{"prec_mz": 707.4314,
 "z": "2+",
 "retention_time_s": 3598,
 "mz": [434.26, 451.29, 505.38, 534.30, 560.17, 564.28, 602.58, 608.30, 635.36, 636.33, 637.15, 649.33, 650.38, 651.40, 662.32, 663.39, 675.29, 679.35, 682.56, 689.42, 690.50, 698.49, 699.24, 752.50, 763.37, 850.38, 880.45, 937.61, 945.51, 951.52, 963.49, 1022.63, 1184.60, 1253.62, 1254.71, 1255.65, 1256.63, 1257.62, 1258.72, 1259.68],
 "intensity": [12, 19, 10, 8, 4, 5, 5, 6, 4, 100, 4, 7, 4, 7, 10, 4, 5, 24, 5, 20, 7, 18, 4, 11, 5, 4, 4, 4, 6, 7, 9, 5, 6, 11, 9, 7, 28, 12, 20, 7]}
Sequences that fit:
- (+304.21)-SAAQTSLK(+304.21)	0.99
Elemental formula: C49[13C]14H110N12[15N]4O19
Theoretical neutral mass: 1412.8484 Da
Intensity explained: 30%
Source protein: F-box only protein 5 (FBXO5, Q9UKT4)
Taxon: Homo sapiens
Fragment annotation: 434.26 y1-NH3 | 451.29 y1 | 534.30 b3 | 564.28 y2 | 651.40 y3 | 662.32 b4 | 663.39 b4 isotope | 698.49 prec-H2O++ | 752.50 y4 | 763.37 b5 | 850.38 b6 | 880.45 y5 | 945.51 b7-H2O | 951.52 y6 | 963.49 b7 | 1022.63 y7

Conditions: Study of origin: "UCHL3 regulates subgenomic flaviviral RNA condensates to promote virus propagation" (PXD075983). Organism of origin: Homo sapiens. Protein cleavage by trypsin. Spectra were acquired by CID fragmentation; the instrument was Q Exactive HF. Expect fragment mass errors of up to 0.5 m/z.